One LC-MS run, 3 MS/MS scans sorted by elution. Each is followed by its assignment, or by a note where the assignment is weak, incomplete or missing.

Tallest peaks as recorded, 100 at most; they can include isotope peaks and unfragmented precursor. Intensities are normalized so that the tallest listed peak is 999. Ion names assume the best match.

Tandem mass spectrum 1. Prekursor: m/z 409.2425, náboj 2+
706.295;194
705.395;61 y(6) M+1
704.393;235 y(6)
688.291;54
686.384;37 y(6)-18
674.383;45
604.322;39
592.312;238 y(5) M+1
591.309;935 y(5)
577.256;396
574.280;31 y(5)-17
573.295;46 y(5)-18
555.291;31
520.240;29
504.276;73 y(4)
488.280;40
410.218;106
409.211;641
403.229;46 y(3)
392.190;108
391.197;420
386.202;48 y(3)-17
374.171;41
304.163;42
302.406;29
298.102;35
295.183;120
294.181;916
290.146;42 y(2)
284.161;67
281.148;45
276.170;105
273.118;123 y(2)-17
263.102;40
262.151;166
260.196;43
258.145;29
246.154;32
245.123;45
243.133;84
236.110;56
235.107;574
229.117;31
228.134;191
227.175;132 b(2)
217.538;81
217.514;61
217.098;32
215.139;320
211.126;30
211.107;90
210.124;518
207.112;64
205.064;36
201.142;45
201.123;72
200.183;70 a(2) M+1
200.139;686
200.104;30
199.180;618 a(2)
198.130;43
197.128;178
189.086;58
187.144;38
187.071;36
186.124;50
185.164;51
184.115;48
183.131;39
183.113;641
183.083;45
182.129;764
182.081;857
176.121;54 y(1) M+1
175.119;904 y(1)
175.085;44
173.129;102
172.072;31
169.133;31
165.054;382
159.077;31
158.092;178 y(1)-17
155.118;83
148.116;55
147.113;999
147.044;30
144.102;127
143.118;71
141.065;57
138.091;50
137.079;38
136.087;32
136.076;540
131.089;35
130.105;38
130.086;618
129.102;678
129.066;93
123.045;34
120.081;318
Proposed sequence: ILSTIDR (confidence 0.95)
Mass error: -0.1 ppm | From protein: 26S proteasome regulatory subunit 6B (Psmc4, P54775) | Location: 115-121

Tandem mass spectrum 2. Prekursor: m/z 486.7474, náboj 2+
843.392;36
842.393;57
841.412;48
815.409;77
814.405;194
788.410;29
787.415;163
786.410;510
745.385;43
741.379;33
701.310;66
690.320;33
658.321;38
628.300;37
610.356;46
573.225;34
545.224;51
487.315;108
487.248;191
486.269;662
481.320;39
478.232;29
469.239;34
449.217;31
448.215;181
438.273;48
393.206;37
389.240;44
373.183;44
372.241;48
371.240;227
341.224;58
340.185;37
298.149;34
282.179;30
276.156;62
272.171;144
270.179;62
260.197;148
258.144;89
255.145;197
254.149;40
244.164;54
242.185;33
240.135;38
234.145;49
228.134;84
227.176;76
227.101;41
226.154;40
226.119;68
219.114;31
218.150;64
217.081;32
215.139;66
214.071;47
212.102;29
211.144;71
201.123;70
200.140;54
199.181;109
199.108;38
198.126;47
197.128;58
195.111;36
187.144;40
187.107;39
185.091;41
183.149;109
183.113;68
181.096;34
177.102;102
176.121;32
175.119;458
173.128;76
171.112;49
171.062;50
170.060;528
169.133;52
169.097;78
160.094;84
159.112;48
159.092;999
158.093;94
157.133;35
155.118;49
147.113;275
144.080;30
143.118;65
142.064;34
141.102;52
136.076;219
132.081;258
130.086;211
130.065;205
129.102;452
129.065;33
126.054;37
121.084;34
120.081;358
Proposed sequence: none found

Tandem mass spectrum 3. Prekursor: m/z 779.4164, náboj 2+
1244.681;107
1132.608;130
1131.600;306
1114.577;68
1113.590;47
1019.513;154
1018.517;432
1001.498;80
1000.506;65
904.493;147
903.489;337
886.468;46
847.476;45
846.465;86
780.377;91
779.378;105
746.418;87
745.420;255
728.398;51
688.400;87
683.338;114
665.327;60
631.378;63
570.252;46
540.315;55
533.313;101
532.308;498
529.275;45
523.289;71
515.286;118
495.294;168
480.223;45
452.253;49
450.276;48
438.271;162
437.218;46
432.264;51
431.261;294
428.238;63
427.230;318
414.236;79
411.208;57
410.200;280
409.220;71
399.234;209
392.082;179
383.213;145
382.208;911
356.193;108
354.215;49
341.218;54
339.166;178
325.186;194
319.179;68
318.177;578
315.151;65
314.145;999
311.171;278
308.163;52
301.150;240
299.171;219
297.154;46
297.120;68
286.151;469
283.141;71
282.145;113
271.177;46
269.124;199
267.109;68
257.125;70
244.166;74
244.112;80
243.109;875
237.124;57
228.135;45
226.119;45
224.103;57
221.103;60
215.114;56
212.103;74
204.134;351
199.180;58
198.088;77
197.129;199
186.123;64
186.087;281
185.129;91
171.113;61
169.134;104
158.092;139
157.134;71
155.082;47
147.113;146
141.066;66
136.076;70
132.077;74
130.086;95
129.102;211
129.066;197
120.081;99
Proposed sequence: no reliable match

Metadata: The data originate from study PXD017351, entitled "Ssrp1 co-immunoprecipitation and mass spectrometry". Species: Mus musculus. Conditions of this sample: strain: E14 embryonic stem cells; material: cells; treatment: bait: 3HA-Ssrp1; extract: anti-HA immunoprecipitation. Cleavage enzyme: trypsin. Recorded with HCD fragmentation (instrument: Q Exactive).